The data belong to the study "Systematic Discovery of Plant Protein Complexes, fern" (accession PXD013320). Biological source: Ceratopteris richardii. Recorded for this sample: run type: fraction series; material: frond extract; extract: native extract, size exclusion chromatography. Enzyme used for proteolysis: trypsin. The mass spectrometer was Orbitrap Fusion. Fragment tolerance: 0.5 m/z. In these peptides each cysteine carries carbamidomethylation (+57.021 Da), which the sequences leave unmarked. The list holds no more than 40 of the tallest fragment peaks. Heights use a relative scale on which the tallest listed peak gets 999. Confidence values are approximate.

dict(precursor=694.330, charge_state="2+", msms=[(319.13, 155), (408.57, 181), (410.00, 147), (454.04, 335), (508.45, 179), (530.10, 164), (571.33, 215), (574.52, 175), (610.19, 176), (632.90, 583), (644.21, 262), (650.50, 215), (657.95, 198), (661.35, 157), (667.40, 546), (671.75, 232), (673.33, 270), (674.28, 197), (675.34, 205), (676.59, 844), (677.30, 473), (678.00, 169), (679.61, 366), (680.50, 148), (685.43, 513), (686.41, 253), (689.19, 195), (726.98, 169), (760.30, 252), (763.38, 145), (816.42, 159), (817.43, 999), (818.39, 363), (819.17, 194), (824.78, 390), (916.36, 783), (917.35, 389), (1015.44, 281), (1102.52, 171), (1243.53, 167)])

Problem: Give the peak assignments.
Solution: y5 (673.33), y6 +S (760.30), y7 +G (817.43), y8 +V (916.36), y9 +V (1015.44), y9 2+ (508.45), y10 +S (1102.52), b6 (571.33), parent-H2O 2+ (685.43), y7 iso1 (818.39), y8 iso1 (917.35)

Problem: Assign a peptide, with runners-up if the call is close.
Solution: TPSSVVGSYGYDR (0.99)

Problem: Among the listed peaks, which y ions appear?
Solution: y5, y6, y7, y8, y9 and y10.

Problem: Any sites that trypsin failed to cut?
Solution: No site was missed.

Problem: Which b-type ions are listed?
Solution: b6.